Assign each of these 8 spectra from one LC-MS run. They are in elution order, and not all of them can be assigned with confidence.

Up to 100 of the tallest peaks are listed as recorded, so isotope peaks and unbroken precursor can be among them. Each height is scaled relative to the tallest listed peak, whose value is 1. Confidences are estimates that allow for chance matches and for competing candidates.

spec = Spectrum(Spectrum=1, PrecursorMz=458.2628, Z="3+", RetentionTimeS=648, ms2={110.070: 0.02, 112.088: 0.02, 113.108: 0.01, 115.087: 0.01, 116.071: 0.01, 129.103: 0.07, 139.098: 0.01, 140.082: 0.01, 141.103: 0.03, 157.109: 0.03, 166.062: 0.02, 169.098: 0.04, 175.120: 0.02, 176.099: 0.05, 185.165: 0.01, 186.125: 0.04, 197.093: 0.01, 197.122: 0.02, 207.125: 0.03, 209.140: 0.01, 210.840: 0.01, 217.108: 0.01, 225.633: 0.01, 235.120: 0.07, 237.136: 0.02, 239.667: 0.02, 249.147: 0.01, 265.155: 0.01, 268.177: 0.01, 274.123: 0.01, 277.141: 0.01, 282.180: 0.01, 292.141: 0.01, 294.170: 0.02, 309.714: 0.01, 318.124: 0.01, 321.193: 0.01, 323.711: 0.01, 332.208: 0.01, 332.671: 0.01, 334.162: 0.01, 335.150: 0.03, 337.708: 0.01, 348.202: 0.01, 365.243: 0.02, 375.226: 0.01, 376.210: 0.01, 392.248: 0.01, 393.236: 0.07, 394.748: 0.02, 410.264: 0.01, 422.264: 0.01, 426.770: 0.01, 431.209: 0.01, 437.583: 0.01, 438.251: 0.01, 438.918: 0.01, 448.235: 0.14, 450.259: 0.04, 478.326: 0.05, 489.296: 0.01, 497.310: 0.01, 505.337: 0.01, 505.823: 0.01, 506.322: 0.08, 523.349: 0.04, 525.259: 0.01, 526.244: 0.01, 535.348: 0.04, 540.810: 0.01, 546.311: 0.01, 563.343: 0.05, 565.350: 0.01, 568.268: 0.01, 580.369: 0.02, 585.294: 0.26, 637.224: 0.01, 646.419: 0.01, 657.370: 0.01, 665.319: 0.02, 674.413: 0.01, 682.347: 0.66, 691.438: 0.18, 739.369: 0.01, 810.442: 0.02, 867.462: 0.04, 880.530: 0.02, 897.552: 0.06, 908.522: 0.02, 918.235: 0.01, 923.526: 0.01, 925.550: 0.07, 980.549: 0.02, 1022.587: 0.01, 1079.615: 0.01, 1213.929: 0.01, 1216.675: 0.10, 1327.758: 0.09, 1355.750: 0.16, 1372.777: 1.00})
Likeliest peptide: RHVIK(cam)PHIC(cam)R
Estimated confidence: favoured, 70%
Marked peaks:
  110.070 Imm-H
  112.088 Imm-R-NH3
  157.109 y1-H2O
  175.120 y1
  197.122 b3++
  207.125 int. PH-CO
  209.140 int. HV-CO
  235.120 int. PH
  237.136 int. HV
  274.123 int. IC(cam)
  277.141 b2-NH3
  294.170 b2
  318.124 y2-NH3
  335.150 y2
  337.708 b5-NH3++
  348.202 int. PHI
  365.243 a3
  375.226 b3-H2O
  376.210 b3-NH3
  393.236 b3
  394.748 b6++
  431.209 y3-NH3
  448.235 y3
  478.326 a4
  489.296 b4-NH3
  506.322 b4
  568.268 y4-NH3
  585.294 y4
  665.319 y5-NH3
  674.413 b5-NH3
  682.347 y5
  691.438 b5
  867.462 y6
  897.552 a7
  908.522 b7-NH3
  925.550 b7
  980.549 y7
  1079.615 y8
  1216.675 y9
  1372.777 p

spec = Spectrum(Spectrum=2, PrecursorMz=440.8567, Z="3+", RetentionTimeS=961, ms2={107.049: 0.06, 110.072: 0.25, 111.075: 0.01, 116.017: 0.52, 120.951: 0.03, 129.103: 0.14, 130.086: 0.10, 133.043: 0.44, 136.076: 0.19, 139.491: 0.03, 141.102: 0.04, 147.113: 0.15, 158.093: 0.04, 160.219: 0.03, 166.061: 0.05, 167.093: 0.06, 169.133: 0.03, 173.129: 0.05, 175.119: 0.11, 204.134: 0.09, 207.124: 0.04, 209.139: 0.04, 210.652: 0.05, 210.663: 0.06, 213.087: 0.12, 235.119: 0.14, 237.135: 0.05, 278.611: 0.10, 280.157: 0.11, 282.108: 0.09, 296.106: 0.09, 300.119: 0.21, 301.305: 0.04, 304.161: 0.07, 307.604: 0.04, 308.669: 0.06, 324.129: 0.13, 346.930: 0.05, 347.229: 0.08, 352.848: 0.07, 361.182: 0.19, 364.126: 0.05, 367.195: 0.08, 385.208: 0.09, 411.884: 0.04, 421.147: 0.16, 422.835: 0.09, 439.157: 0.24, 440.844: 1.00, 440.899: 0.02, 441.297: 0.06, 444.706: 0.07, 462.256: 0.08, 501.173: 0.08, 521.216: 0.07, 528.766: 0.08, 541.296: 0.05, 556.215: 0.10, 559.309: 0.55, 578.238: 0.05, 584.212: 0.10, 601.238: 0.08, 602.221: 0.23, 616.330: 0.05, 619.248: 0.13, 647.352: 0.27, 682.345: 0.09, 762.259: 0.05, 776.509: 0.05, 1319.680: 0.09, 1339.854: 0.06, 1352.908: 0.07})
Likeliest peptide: (cam)-EHDYC(cam)PDSIK
Estimated confidence: outside chance, 30%
Could also be: EH(cam)DYC(cam)PDSIK (outside chance, 30%); E(cam)HDYC(cam)PDSIK (outside chance, 15%)
The fragments leave the site open.
Marked peaks for the leading candidate:
  110.072 Imm-H
  111.075 Imm-H 13C
  129.103 y1-H2O
  130.086 y1-NH3
  133.043 Imm-C(cam)
  136.076 Imm-Y
  147.113 y1
  280.157 y5++
  282.108 int. PDS-H2O
  300.119 int. PDS
  324.129 b2
  347.229 y3
  421.147 b3-H2O
  439.157 b3
  462.256 y4
  541.296 y5-H2O
  559.309 y5
  584.212 b4-H2O
  602.221 b4

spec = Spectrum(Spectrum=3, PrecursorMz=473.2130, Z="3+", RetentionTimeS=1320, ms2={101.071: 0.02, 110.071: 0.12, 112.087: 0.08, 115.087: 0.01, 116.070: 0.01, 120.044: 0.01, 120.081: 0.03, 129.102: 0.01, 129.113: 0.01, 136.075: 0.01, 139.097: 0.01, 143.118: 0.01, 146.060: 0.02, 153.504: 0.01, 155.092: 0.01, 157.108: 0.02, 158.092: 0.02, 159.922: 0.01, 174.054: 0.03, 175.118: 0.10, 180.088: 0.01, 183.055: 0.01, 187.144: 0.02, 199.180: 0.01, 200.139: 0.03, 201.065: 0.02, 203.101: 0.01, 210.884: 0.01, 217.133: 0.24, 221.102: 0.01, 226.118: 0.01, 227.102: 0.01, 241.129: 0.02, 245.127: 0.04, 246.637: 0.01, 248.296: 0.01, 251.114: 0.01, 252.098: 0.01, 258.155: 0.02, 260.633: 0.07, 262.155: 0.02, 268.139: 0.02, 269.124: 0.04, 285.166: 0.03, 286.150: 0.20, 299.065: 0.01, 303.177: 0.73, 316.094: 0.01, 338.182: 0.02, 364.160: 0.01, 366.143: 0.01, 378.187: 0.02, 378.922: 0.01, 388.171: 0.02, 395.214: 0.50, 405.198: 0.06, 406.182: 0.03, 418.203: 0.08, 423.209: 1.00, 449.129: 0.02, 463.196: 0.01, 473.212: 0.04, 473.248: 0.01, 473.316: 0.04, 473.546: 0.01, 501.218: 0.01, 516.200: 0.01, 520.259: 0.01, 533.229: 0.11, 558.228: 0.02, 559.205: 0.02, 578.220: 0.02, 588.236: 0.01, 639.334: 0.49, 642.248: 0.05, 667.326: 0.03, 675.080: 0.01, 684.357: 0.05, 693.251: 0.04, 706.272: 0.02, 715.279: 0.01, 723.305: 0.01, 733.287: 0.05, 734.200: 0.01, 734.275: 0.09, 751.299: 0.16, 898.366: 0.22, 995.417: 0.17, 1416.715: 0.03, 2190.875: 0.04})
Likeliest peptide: REHPFW(diox)DDQR
Estimated confidence: probable, 90%
Intensity explained: 86%
Marked peaks:
  101.071 Imm-Q
  110.071 Imm-H
  112.087 Imm-R-NH3
  120.081 Imm-F
  129.113 a1
  157.108 y1-H2O
  158.092 y1-NH3
  175.118 y1
  203.101 b3-H2O++
  217.133 int. PF-CO
  245.127 int. PF
  258.155 a2
  260.633 b4++
  268.139 b2-H2O
  269.124 b2-NH3
  285.166 y2-H2O
  286.150 b2
  303.177 y2
  364.160 int. EHP
  366.143 int. FW(diox)
  395.214 a3
  405.198 b3-H2O
  406.182 b3-NH3
  418.203 y3
  423.209 b3
  449.129 int. W(diox)DD
  463.196 int. PFW(diox)
  473.212 p+++
  473.546 p+++ 13C
  516.200 y4-NH3
  520.259 b4
  533.229 y4
  558.228 b8++
  578.220 int. PFW(diox)D
  639.334 a5
  667.326 b5
  693.251 int. PFW(diox)DD
  733.287 y5-H2O
  734.275 y5-NH3
  751.299 y5
  898.366 y6
  995.417 y7

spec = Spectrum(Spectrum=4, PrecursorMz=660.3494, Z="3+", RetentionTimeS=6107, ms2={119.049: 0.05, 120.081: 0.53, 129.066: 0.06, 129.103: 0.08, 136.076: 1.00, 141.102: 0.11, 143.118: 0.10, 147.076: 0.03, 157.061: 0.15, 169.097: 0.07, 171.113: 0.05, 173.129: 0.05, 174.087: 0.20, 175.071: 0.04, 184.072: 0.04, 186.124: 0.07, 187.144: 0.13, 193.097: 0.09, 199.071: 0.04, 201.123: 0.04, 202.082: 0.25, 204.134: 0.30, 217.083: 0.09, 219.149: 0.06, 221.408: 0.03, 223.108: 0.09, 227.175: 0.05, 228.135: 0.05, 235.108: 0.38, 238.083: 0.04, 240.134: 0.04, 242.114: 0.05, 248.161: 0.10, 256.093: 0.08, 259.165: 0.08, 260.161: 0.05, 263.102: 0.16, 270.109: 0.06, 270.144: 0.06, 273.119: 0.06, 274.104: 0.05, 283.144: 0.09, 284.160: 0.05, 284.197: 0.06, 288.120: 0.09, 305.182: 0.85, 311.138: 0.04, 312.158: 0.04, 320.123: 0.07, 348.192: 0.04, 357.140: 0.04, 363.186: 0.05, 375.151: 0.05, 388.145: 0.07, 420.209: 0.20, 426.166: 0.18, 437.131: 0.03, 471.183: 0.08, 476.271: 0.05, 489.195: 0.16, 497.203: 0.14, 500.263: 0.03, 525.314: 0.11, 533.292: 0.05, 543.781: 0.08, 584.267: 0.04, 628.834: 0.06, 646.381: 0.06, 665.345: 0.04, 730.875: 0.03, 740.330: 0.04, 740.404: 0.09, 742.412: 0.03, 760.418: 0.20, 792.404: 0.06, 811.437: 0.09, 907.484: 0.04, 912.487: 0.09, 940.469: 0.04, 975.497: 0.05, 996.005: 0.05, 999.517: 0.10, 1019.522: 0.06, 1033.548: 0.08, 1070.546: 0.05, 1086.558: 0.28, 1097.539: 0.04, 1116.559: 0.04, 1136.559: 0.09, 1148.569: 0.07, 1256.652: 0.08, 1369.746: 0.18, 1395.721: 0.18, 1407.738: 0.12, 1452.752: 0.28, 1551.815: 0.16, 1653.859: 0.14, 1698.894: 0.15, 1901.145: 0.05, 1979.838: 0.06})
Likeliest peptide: DFYAILGISSTASQHAIK(cam)
Estimated confidence: favoured, 65%
Could also be: DFYAILGISSTASQH(cam)AIK (outside chance, 10%)
The fragments leave the site open.
Marked peaks for the leading candidate:
  120.081 Imm-F
  136.076 Imm-Y
  186.124 y1-H2O
  204.134 y1
  235.108 a2
  263.102 b2
  284.197 int. ILG
  348.192 int. YAI
  426.166 b3
  497.203 b4
  500.263 y9++
  525.314 y4
  543.781 y10++
  628.834 y12++
  740.404 y6
  811.437 y7
  912.487 y8
  999.517 y9
  1086.558 y10
  1256.652 y12
  1369.746 y13
  1698.894 y16-H2O

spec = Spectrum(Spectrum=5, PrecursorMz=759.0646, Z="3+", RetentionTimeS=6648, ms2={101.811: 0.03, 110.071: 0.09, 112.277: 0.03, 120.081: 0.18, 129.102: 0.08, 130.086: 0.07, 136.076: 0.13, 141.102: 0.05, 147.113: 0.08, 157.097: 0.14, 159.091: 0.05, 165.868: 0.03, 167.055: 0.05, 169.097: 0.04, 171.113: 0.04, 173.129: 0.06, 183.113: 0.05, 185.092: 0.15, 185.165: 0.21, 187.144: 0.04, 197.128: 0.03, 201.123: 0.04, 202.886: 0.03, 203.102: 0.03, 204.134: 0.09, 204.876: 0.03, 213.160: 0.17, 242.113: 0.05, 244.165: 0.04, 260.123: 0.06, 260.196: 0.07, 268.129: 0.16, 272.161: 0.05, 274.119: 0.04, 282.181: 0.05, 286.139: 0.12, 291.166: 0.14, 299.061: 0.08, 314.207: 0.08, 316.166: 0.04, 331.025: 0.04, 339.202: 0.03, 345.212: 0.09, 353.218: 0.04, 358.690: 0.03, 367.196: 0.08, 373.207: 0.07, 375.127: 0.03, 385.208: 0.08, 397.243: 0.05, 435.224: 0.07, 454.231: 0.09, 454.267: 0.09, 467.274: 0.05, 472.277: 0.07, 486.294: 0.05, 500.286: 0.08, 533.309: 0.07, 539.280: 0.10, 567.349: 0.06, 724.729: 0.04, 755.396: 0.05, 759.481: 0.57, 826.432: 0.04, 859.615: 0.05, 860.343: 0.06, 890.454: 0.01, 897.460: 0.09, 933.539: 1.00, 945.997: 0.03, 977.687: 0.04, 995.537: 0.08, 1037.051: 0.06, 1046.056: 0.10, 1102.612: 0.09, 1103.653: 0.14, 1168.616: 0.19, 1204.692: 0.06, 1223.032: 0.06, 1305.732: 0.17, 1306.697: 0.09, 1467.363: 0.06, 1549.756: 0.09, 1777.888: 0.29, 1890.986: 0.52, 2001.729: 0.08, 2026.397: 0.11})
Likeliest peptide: no confident match

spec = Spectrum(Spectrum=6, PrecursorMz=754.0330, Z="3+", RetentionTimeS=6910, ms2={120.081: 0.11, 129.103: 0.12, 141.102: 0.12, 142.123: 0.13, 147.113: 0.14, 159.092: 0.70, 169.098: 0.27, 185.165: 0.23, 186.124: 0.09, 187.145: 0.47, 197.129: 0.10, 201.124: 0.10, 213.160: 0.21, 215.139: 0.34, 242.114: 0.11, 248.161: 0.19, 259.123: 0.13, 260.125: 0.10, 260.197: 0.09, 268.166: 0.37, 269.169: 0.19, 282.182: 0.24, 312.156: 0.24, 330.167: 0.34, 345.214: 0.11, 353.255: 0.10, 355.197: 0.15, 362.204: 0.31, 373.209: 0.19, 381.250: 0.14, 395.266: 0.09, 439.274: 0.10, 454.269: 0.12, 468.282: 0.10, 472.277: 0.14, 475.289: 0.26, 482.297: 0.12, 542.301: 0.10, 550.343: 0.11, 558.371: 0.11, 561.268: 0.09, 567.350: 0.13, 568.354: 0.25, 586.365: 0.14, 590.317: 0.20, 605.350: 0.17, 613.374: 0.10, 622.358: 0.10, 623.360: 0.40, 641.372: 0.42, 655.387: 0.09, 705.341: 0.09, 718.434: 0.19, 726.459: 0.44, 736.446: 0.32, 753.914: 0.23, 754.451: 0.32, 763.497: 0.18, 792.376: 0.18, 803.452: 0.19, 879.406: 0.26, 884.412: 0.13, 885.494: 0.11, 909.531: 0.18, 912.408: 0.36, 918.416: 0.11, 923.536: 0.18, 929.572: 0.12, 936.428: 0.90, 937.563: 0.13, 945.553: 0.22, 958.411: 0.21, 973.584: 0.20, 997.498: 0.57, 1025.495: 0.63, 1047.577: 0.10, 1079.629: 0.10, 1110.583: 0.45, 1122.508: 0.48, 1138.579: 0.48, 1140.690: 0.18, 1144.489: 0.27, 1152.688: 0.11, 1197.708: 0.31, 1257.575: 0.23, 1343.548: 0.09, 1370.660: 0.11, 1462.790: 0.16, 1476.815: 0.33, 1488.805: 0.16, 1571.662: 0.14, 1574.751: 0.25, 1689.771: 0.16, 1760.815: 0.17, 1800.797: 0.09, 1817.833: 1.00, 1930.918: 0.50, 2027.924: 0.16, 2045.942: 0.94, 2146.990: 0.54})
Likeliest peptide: ITDLGADGFIIWGSSDDINTK and a sodium ion in place of a proton (+21.982 Da), position not fixed by the fragments
Estimated confidence: probable, 90%
Marked peaks:
  120.081 Imm-F
  129.103 y1-H2O
  147.113 y1
  159.092 Imm-W
  187.145 a2
  197.129 b2-H2O
  215.139 b2
  248.161 y2
  312.156 b3-H2O
  330.167 b3
  362.204 y3
  475.289 y4
  590.317 y5
  705.341 y6
  792.376 y7
  879.406 y8
  884.412 a9
  912.408 b9
  918.416 y9-H2O
  936.428 y9
  997.498 a10
  1025.495 b10
  1110.583 a11
  1122.508 y10
  1138.579 b11
  1689.771 y15
  1760.815 y16
  1800.797 y17-NH3
  1817.833 y17
  1930.918 y18
  2027.924 y19-H2O
  2045.942 y19
  2146.990 y20

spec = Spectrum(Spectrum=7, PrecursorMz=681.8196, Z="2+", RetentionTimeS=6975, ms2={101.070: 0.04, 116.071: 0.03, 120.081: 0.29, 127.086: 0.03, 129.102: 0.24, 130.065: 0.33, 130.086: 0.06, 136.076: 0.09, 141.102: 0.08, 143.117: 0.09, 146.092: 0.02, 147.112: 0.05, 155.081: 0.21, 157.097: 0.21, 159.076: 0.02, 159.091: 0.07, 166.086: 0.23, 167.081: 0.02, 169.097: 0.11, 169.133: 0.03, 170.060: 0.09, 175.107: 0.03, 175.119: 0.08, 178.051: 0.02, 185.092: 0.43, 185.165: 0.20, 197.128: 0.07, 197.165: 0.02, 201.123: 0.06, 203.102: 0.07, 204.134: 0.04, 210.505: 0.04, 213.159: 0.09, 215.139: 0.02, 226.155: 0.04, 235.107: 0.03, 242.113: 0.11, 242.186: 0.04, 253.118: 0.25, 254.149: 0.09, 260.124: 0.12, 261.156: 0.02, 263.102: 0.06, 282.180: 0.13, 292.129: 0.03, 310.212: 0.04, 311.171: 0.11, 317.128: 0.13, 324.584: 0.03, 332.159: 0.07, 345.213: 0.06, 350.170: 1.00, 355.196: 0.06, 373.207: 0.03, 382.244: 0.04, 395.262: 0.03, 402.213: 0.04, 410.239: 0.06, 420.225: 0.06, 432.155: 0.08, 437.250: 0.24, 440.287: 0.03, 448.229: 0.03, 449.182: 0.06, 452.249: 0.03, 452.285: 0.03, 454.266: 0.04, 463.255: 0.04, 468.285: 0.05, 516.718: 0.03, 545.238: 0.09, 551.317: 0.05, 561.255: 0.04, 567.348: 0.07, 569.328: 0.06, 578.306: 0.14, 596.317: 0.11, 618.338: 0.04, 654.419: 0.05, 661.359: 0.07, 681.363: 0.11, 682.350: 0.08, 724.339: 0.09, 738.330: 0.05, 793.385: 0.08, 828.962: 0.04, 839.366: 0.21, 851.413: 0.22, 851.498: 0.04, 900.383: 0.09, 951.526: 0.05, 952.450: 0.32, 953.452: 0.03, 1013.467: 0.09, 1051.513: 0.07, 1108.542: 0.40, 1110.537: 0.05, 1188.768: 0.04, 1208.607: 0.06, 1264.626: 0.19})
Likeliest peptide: KYQW(diox)FDLPSF
Estimated confidence: probable, 85%
Intensity explained: 25%
Marked peaks:
  101.070 Imm-Q
  120.081 Imm-F
  136.076 Imm-Y
  159.091 Imm-W
  166.086 y1
  235.107 y2-H2O
  253.118 y2
  332.159 y3-H2O
  350.170 y3
  402.213 b3-H2O
  420.225 b3
  463.255 y4
  900.383 b6
  1013.467 b7
  1110.537 b8

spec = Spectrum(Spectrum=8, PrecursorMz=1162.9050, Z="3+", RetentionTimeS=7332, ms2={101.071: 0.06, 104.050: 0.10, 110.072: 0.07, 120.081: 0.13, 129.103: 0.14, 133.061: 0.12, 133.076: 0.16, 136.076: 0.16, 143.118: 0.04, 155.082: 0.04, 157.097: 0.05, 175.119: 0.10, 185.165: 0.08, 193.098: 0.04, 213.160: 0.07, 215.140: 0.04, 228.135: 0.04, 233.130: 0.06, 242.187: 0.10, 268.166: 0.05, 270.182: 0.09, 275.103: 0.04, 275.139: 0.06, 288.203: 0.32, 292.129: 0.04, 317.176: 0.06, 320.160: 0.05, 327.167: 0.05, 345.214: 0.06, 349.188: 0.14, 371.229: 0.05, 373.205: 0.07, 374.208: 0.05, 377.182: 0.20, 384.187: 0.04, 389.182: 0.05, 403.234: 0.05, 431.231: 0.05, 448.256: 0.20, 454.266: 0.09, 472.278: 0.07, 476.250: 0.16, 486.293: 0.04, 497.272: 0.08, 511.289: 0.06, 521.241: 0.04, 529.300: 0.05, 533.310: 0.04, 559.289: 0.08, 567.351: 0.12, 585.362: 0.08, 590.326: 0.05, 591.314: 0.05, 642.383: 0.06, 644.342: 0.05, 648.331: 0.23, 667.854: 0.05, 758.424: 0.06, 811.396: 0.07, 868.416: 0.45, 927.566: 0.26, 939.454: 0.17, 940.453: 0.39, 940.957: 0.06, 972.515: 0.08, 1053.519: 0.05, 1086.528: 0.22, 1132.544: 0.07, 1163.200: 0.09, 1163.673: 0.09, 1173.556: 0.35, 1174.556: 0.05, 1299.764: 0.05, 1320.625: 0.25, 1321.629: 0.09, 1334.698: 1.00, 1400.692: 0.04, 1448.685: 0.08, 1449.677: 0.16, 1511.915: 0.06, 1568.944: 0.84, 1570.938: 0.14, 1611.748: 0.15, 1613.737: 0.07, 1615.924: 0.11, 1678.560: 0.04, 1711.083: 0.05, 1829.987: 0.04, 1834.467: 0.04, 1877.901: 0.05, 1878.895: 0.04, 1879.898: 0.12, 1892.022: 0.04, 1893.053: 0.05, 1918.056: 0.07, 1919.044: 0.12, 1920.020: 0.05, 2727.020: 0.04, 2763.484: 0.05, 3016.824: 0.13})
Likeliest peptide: GVGYVPQTGIFITNC(cam)PGLYQFSFAGYGSTDLR isolated at M+1
Estimated confidence: probable, 95%
Intensity explained: 45%
Marked peaks:
  101.071 Imm-Q
  120.081 Imm-F
  129.103 a2
  136.076 Imm-Y
  157.097 b2
  175.119 y1
  268.166 int. PGL
  288.203 y2
  292.129 int. AGY
  320.160 int. VGY
  327.167 int. PQT
  349.188 a4
  377.182 b4
  384.187 int. PQTG
  403.234 y3
  431.231 int. PGLY
  448.256 a5
  476.250 b5
  497.272 int. PQTGI
  559.289 int. PGLYQ
  591.314 y5
  644.342 int. PQTGIF
  648.331 y6
  811.396 y7
  868.416 y8
  939.454 y9
  940.453 y9 13C
  972.515 b10
  1086.528 y10
  1173.556 y11
  1174.556 y11 13C
  1320.625 y12
  1321.629 y12 13C
  1448.685 y13
  1449.677 y13 13C
  1611.748 y14

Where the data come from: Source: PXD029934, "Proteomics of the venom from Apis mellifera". Biological source: Apis mellifera. The sample: material: crude venom. Proteins were subjected to digestion with trypsin. Spectra from Q Exactive HF-X.